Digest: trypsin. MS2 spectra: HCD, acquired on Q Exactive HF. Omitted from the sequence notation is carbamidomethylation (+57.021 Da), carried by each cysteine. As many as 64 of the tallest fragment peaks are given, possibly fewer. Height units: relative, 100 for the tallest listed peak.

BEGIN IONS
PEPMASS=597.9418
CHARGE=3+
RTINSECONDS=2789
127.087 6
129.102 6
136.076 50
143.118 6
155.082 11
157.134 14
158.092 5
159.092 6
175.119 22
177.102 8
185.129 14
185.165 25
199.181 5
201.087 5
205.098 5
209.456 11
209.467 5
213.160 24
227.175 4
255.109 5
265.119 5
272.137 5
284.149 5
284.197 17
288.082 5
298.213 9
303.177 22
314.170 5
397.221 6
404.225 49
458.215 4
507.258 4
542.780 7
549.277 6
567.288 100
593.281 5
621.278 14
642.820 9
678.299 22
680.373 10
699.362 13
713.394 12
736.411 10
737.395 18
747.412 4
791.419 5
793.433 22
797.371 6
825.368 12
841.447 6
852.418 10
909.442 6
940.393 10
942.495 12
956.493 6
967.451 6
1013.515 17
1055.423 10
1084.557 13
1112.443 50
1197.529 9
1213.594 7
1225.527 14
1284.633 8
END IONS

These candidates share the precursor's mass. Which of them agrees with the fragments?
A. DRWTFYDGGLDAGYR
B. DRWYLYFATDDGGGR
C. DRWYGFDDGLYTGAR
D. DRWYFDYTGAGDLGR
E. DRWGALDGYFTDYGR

It is C, DRWYGFDDGLYTGAR.

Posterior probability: 0.99
Explained peaks:
175.119 → y1
303.177 → y3
404.225 → y4
567.288 → y5
284.149 → y5++
680.373 → y6
737.395 → y7
852.418 → y8
967.451 → y9
272.137 → b2
458.215 → b3
621.278 → b4
678.299 → b5
825.368 → b6
940.393 → b7
1055.423 → b8
1112.443 → b9
1225.527 → b10
158.092 → y1-NH3
549.277 → y5-H2O
255.109 → b2-NH3
593.281 → a4
797.371 → a6
1197.529 → a10
177.102 → internal GF-CO
205.098 → internal GF
265.119 → internal YT
288.082 → internal DDG
136.076 → imm. Y
159.092 → imm. W